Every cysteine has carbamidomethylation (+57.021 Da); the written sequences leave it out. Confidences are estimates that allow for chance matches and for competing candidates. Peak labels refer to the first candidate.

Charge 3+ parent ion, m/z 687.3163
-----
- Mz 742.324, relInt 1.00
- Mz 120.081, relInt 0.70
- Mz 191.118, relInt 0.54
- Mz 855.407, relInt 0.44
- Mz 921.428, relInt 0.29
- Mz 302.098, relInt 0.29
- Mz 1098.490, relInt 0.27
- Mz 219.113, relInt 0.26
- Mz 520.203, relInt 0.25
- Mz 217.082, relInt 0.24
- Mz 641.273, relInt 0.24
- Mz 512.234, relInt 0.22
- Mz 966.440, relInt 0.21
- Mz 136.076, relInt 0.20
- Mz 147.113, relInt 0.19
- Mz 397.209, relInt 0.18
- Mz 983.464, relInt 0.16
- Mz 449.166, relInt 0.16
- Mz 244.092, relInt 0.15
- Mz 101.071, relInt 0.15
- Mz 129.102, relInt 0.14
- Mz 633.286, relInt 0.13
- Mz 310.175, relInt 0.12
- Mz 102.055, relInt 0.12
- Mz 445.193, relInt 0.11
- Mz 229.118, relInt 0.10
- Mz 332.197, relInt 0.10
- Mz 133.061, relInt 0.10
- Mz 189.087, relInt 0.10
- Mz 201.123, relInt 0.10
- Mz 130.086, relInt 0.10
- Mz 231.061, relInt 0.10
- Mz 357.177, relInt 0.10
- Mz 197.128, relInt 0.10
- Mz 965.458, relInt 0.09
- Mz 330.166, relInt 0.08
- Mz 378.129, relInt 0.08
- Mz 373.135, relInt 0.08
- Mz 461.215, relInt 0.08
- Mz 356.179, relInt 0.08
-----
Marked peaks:
147.113,y1+ +K
310.175,y2+ +Y
397.209,y3+ +S
512.234,y4+ +D
641.273,y5+ +E
742.324,y6+ +T
855.407,y7+ +L
983.464,y8+ +Q
1098.490,y9+ +D
219.113,b2+ +AF
449.166,b4+ +DD
520.203,b5+ +A
633.286,b6+ +I
129.102,y1-H2O+
130.086,y1-NH3+
965.458,y8-H2O+
966.440,y8-NH3+
191.118,a2+
189.087,int SE-CO
201.123,int IS
217.082,int SE
229.118,int LD
231.061,int DD
244.092,int DQ
302.098,int DDA
330.166,int ISE
357.177,int LDQ
378.129,int FDD
445.193,int SELD
101.071,Q immonium
102.055,E immonium
120.081,F immonium
136.076,Y immonium
First choice: AFDDAISELDQLTEDSYK (99%)
Monoisotopic mass: 2058.9270 Da | Share of listed intensity explained: 90% | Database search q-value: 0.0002 | Neutral mass: 2058.927 Da | Residues whose order the peaks leave open: A1-F2, S7-L9

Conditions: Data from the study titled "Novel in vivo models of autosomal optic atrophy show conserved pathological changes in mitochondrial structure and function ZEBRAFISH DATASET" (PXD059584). The sample originates from Danio rerio. Proteins were subjected to digestion with trypsin. Tandem mass spectra were obtained on Q Exactive. Multiply charged fragments may be listed at their singly charged m/z, since the data were charge-deconvoluted.